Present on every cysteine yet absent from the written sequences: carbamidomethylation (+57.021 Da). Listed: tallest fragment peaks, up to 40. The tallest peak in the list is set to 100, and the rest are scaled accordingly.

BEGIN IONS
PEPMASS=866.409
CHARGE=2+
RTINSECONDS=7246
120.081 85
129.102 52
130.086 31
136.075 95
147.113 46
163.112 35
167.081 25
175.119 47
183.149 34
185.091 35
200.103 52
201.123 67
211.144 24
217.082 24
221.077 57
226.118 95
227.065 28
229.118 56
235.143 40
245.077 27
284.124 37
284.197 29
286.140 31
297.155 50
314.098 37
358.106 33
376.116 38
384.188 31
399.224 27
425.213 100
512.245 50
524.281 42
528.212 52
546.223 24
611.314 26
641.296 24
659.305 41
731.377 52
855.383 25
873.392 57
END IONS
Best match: EMDLGLLSPQAQVEDS, probability 90%
Elemental formula: C72H118N18O29S
Calculated mass: 1730.8033 Da
Explained intensity: 20%
Cleavages seen: 5 of 15
Taxon: Homo sapiens
Residues the ladder does not order: E1-D3, L4-G5, L7-S8, P9-E14, D15-S16
Annotated peaks:
221.077 y2
358.106 b3-18
376.116 b3
528.212 b5-18
546.223 b5
641.296 b6-18
659.305 b6
855.383 y8-18
873.392 y8

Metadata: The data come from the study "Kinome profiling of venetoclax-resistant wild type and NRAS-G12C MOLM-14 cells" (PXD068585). This one is from Homo sapiens. The study asks how acute myeloid leukemia cells become resistant to venetoclax and gilteritinib, with RAS pathway stimulation as the suspected cause. Kinome profiling by multiplexed kinase inhibitor bead enrichment compared MOLM-14 cells with wild type or G12C-mutant NRAS, either treatment-naive or venetoclax resistant. Sample conditions: strain: MOLM-14; material: cells; genotype: NRAS G12C; extract: multiplexed kinase inhibitor bead enrichment. Proteolysis was carried out with trypsin. Spectra from Q Exactive HF, fragmentation method HCD.